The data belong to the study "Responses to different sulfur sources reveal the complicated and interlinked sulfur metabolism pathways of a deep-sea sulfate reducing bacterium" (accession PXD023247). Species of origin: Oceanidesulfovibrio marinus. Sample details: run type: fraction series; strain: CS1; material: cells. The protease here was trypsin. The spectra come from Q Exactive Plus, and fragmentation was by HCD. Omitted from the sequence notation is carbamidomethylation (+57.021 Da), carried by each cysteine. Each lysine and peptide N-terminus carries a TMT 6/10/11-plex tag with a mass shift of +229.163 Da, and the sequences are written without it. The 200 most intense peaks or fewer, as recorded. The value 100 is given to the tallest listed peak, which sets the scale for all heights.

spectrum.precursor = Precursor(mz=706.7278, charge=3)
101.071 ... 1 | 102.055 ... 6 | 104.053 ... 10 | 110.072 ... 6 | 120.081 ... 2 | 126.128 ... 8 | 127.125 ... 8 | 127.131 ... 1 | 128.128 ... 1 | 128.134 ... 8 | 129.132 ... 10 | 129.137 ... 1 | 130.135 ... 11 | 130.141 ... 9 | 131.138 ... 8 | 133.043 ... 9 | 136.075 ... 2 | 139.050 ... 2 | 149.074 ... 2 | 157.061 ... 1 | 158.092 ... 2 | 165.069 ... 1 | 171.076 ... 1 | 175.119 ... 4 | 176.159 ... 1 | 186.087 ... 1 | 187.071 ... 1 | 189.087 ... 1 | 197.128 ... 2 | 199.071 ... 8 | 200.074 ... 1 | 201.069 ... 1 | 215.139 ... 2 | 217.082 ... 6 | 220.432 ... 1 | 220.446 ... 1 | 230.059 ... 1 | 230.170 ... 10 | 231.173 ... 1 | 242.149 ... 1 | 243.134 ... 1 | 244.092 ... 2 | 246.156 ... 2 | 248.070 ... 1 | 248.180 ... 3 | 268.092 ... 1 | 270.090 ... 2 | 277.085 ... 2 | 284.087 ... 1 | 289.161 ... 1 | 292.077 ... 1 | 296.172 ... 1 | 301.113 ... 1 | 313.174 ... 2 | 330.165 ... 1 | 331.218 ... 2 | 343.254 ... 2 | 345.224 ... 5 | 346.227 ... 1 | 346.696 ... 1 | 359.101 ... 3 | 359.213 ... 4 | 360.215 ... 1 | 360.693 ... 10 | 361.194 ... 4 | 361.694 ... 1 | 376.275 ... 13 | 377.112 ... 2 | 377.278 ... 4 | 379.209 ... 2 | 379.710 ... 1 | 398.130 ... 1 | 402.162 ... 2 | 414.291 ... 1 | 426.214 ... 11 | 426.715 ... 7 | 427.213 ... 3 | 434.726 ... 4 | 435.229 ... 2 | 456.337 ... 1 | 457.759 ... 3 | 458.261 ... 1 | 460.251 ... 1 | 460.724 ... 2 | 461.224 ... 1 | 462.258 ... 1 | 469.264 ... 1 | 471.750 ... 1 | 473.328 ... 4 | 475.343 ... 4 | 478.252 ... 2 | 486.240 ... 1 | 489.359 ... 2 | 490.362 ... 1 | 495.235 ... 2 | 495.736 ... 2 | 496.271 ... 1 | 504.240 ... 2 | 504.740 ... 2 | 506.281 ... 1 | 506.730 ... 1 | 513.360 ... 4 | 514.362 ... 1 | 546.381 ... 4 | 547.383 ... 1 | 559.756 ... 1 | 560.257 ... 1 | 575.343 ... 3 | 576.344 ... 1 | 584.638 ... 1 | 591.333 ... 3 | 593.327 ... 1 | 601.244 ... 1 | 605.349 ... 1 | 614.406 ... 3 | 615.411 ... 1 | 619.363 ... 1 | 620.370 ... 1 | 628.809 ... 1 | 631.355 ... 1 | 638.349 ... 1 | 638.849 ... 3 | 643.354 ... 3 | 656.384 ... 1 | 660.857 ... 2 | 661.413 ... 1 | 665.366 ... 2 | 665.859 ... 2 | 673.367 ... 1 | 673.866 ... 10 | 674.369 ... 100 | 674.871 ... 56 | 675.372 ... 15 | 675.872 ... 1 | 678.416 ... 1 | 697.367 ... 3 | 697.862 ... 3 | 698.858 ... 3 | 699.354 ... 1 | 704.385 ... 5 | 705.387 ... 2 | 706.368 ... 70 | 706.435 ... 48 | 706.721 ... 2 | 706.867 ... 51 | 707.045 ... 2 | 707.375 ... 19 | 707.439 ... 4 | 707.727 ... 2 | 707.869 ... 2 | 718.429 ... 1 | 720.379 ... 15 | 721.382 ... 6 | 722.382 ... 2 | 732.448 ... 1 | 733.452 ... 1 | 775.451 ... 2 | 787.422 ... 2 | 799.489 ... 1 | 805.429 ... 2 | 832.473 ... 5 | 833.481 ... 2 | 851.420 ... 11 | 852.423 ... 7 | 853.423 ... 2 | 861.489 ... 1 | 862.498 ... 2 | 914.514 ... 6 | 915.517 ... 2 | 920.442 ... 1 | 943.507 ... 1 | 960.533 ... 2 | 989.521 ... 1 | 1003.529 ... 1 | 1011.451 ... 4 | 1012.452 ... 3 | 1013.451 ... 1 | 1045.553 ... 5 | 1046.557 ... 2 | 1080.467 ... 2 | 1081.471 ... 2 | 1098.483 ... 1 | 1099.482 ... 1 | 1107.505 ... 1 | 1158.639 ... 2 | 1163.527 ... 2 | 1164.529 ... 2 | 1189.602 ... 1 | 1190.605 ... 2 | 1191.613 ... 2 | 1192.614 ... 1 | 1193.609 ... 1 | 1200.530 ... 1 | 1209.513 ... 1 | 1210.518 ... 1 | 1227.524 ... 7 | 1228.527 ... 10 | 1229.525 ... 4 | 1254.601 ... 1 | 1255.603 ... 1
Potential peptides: {"ALVTGQDMIQGGGDAVK": "probable"}
Chemical formula: C85[13C]8H158N22[15N]2O29S
Monoisotopic mass: 2117.1556 Da
Precursor error: +2.8 ppm
Intensity explained: 18%
Protein: Flagellar motor switch protein FliG (fliG, A0A6P1ZDN9)
Order taken from the database: A1-L2, G5-Q6
Peak assignments:
- y(1), 376.275
- reporter ion, 130.135
- intact tag, 230.170
- imm M, 104.053
- reporter ion, 129.132
- reporter ion, 130.141
- reporter ion, 126.128
- reporter ion, 127.125
- reporter ion, 131.138
- reporter ion, 128.134
- b(7), 914.514
- y(7), 832.473
- b(8), 1045.553
- b(3), 513.360
- y(3), 546.381
- y(2), 475.343
- y(1) isotope, 377.278
- b(4), 614.406
- b(7) isotope, 915.517
- y(6), 775.451
- b(9), 1158.639
- precursor 3+, 706.721
- y(8), 960.533
- b(8) isotope, 1046.557
- y(7) isotope, 833.481
- reporter ion, 127.131
- y(8)-NH3, 943.507
- y(4), 661.413
- y(5), 718.429
- reporter ion, 128.128
- intact tag isotope, 231.173
- b(6), 799.489
- imm Q, 101.071
- b(2), 414.291
- b(3) isotope, 514.362
- b(4) isotope, 615.411
- reporter ion, 129.137
- y(3) isotope, 547.383
Probable co-eluting peptide: EFILENM(ox)GGR (2+, m/z 705.87): y(1) 175.119, y(3) 289.161, b(2) 506.281, b(3) 619.363, b(4) 732.448, b(5) 861.489